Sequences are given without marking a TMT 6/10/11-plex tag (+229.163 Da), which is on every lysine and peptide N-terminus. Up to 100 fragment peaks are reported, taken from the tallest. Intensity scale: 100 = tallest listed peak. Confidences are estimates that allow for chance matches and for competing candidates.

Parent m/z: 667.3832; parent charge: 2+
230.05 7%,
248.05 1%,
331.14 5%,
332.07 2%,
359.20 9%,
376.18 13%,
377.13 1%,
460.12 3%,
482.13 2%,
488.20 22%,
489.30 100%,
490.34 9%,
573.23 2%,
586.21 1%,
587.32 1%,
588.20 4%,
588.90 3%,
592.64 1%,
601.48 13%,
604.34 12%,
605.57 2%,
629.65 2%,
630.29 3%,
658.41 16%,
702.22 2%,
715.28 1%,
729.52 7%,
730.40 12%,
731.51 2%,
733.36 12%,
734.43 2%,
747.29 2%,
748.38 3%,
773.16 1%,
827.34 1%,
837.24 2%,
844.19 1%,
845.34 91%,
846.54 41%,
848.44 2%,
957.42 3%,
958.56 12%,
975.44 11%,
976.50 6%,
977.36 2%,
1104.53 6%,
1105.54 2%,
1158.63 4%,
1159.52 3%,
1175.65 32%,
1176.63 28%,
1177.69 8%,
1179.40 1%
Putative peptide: EELEDLK [long shot, 35%]; or EEIEDLK [long shot, 35%]; or EELEDIK [long shot, 25%]
The sequence fits with Ile and with Leu.
Explained peaks, taking the likeliest candidate:
* 376.18 = y1
* 489.30 = y2
* 604.34 = y3
* 733.36 = y4
* 975.44 = y6
* 359.20 = b1
* 488.20 = b2
* 601.48 = b3
* 730.40 = b4
* 845.34 = b5
* 957.42 = y6-H2O
* 827.34 = b5-H2O
* 331.14 = a1
* 460.12 = a2
* 573.23 = a3
* 958.56 = b6 or y6-NH3
* 658.41 = precursor-H2O++
* 377.13 = y1 M+1
* 490.34 = y2 M+1
* 731.51 = b4 M+1
* 734.43 = y4 M+1
* 976.50 = y6 M+1

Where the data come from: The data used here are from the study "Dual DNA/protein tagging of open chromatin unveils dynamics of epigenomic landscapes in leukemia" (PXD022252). The sample derives from Homo sapiens. The sample: material: nuclear lysate; extract: streptavidin enrichment of biotin-tagged chromatin proteins. Digested with trypsin. Instrument and fragmentation method: LTQ Orbitrap, CID. MS2 resolution: low (0.5 m/z tolerance).